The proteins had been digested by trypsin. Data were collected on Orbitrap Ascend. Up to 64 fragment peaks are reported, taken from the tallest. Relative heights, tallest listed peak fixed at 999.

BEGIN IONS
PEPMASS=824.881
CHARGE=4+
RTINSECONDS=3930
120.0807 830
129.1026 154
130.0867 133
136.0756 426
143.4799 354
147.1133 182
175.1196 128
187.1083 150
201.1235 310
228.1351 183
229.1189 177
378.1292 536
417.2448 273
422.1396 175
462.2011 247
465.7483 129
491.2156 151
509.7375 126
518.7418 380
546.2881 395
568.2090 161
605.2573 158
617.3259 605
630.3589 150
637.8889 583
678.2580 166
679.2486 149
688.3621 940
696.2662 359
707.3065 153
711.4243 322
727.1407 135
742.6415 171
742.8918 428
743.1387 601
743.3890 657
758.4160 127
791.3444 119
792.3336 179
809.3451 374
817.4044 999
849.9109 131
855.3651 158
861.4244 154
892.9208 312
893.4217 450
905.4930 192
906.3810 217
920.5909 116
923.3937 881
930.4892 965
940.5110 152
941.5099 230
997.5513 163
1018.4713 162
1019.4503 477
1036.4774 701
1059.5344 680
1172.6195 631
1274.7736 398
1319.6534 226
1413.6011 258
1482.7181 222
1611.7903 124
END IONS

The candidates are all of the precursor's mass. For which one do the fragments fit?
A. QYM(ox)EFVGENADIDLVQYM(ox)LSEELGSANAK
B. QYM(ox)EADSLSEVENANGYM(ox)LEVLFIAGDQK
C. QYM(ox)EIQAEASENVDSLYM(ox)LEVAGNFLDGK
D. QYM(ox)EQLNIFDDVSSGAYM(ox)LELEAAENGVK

The peptide is QYM(ox)EQLNIFDDVSSGAYM(ox)LELEAAENGVK (D). Matched b and y ions per candidate: 3 for A, 2 for B, 3 for C and 19 for D.

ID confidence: 0.99
Fragment assignments: 120.0807 is immonium F, 129.1026 is y_1-H2O, 130.0867 is y_1-NH3, 136.0756 is immonium Y, 147.1133 is y_1, 187.1083 is int. VS, 228.1351 is int. LN, 378.1292 is int. FDD, 417.2448 is y_4, 422.1396 is b_3-NH3, 465.7483 is y_9^2, 491.2156 is int. IFDD, 546.2881 is y_5, 568.2090 is b_4, 617.3259 is y_6, 678.2580 is b_5-H2O, 688.3621 is y_7, 696.2662 is b_5, 791.3444 is b_6-H2O, 809.3451 is b_6, 817.4044 is y_8, 892.9208 is y_17^2, 893.4217 is y_17^2 isotope, 923.3937 is b_7, 930.4892 is y_9, 1018.4713 is b_8-H2O, 1019.4503 is b_8-NH3, 1036.4774 is b_8, 1059.5344 is y_10, 1172.6195 is y_11, 1319.6534 is y_12, 1413.6011 is b_11, 1482.7181 is y_13